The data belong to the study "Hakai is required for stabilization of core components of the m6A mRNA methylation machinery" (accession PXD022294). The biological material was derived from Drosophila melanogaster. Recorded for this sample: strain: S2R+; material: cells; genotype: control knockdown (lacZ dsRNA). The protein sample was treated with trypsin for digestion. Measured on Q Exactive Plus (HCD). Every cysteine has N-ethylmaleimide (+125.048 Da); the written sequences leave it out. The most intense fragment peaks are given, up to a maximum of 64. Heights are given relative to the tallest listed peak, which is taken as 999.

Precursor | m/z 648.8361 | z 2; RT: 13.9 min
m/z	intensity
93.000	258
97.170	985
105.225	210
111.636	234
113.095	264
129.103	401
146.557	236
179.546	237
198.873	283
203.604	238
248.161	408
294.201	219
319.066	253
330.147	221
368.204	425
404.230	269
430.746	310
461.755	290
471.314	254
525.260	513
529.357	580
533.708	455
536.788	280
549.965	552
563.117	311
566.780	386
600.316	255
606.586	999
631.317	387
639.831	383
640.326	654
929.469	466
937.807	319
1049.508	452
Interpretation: GPGRPPGSTNQTK
Confidence: possible
Other candidates: -
Fragment ions: [(640.326, "p-NH3++"), (525.260, "b11++"), (929.469, "y9"), (1049.508, "b11"), (368.204, "b4"), (248.161, "y2"), (129.103, "y1-H2O"), (566.780, "b12-H2O++"), (639.831, "p-H2O++")]